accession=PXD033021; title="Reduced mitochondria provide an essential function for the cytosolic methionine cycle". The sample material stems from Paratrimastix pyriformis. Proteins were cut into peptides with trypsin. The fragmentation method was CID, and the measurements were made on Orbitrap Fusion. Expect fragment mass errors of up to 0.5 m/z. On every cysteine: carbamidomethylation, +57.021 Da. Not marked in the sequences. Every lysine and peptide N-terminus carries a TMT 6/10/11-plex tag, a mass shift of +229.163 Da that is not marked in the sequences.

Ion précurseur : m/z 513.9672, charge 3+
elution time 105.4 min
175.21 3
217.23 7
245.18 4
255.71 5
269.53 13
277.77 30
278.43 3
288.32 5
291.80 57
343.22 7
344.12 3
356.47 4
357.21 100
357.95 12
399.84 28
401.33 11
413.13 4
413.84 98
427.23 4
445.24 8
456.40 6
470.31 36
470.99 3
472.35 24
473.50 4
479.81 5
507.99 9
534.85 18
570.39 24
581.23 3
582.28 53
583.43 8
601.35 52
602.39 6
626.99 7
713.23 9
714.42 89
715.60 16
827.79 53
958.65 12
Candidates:
* NTHMILEALIR [0.99]
Mods: only the fixed ones; Formula: C65[13C]4H119N18[15N]O18S; Matched intensity: 83%; Protein: BOS complex subunit NCLN (PAPYR_1996, A0ABQ8UQJ0); Species: Paratrimastix pyriformis
Assigned peaks: 175.21 -> y1, 288.32 -> y2, 291.80 -> b3^2, 357.21 -> b4^2, 357.95 -> y6^2, 399.84 -> y10^3, 401.33 -> y3, 413.84 -> b5^2, 427.23 -> b2-18, 445.24 -> b2, 470.31 -> b6^2, 472.35 -> y4, 473.50 -> y4 13C, 479.81 -> y8^2, 507.99 -> parent-18^3, 534.85 -> b7^2, 570.39 -> b8^2, 582.28 -> b3, 583.43 -> b3 13C, 601.35 -> y5, 602.39 -> y5 13C, 626.99 -> b9^2, 713.23 -> b4, 714.42 -> y6, 715.60 -> y6 13C, 958.65 -> y8